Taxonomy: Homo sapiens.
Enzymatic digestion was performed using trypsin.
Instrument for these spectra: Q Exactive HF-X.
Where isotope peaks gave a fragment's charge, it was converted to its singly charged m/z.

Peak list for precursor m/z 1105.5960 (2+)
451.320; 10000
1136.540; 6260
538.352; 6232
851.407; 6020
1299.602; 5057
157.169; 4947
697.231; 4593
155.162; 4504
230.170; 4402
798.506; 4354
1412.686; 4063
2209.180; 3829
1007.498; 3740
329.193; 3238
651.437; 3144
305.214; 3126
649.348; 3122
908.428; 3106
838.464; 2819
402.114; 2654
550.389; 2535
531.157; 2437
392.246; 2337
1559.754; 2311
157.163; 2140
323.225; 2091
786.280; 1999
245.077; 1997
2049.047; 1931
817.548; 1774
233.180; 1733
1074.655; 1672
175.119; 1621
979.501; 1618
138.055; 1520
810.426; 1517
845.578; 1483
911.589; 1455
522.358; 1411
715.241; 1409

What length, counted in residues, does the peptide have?
A total of 14 residues.

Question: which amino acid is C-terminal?
That is lysine (K).

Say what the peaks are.
y1 +K[TMTpro] 451.320 | y2 +S 538.352 | y3 +I 651.437 | y4 +F 798.506 | y5 +I 911.589 | y6 +Y 1074.655 | b1 +[TMTpro]-S 392.246 | b3 +QE 649.348 | b5 +SD 851.407 | b6 +G 908.428 | b7 +V 1007.498 | b8 +E 1136.540 | b9 +Y 1299.602 | b10 +I 1412.686 | b11 +F 1559.754 | a7 979.501 | whole tag 305.214

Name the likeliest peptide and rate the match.
[TMTpro]-SQESDGVEYIFISK[TMTpro]
Confidence: secure

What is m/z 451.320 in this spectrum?
The ion observed at m/z 451.320 is y1. It represents the last residue (K), charge 1+.

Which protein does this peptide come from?
MAGUK p55 subfamily member 7 (MPP7, Q5T2T1), residues 409 to 422.